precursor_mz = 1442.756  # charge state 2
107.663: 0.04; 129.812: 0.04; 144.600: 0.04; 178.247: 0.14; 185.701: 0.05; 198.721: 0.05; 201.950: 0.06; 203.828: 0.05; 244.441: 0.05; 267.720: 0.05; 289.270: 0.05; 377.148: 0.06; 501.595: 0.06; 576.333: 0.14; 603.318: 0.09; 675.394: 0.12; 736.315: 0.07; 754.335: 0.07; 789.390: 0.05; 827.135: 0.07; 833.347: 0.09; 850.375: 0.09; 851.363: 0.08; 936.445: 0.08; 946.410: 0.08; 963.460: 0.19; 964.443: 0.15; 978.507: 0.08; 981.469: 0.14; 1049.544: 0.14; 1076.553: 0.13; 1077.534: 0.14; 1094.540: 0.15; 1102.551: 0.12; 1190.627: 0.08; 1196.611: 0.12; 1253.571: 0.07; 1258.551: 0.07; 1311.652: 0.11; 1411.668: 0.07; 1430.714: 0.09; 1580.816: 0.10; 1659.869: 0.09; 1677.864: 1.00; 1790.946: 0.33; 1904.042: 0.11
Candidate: GGLTYNDFLILPGLVDFASSEVSLQTK
Match confidence: fairly confident
Modified residues: none; Bonds covered: 10 of 26
Annotated peaks:
- 576.333: y5
- 675.394: y6
- 850.375: b8-H2O
- 851.363: b8-NH3
- 963.460: b9-H2O
- 964.443: b9-NH3
- 978.507: y9
- 981.469: b9
- 1049.544: y10
- 1077.534: b10-NH3
- 1094.540: b10
- 1196.611: y11
- 1311.652: y12
- 1580.816: y15
- 1659.869: y16-H2O
- 1677.864: y16
- 1790.946: y17
- 1904.042: y18

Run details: The peptides result from digestion with trypsin. Fragmentation mode: HCD.